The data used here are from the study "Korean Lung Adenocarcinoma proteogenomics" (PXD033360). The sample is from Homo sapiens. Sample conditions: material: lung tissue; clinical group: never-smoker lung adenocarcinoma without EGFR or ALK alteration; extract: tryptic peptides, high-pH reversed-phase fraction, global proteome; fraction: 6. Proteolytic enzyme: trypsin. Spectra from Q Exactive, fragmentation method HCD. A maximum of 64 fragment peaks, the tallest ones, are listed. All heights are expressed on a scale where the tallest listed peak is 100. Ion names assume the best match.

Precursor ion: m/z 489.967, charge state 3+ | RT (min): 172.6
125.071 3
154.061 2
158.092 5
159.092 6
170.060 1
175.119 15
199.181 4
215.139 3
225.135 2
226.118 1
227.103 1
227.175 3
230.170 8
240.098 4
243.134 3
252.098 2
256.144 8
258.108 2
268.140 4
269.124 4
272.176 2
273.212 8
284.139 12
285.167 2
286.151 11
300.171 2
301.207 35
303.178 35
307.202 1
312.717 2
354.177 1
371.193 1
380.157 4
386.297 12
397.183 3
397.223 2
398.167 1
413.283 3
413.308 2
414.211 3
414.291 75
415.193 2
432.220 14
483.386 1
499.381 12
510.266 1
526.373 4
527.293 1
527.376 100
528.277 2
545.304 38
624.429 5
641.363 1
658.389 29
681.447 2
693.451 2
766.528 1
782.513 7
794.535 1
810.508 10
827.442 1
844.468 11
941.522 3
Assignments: y1-NH3 = 158.09 | immonium W = 159.09 | y1 = 175.12 | internal LL-CO = 199.18 | internal LE-CO = 215.14 | internal LL = 227.18 | whole tag = 230.17 | internal EQ-H2O = 240.10 | internal LE = 243.13 | internal PW-CO = 256.14 | internal EQ = 258.11 | internal WL-CO = 272.18 | a1 = 273.21 | internal PW = 284.14 | y2-H2O = 285.17 | y2-NH3 = 286.15 | internal WL = 300.17 | b1 = 301.21 | y2 = 303.18 | internal LEQ = 371.19 | a2 = 386.30 | internal LPW = 397.22 | y3-H2O = 414.21 | b2 = 414.29 | y3-NH3 = 415.19 | y3 = 432.22 | a3 = 499.38 | y4-H2O = 527.29 | b3 = 527.38 | y4-NH3 = 528.28 | y4 = 545.30 | b4 = 624.43 | y5-NH3 = 641.36 | y5 = 658.39 | a5 = 782.51 | b5 = 810.51 | y6-NH3 = 827.44 | y6 = 844.47 | y7 = 941.52
Candidates, best first:
#1 (+229.16)-ALLPWLLEQR, 0.99
PTMs: a TMT 6/10/11-plex tag on the N-terminus
Molecular formula: C67[13C]4H115N16[15N]O16
Share of listed intensity explained: 91%
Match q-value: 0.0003
Protein match: tRNA (uracil-5-)-methyltransferase homolog A (TRMT2A, Q8IZ69)
Measured neutral mass: 1466.879 Da
Residues the ladder does not order: none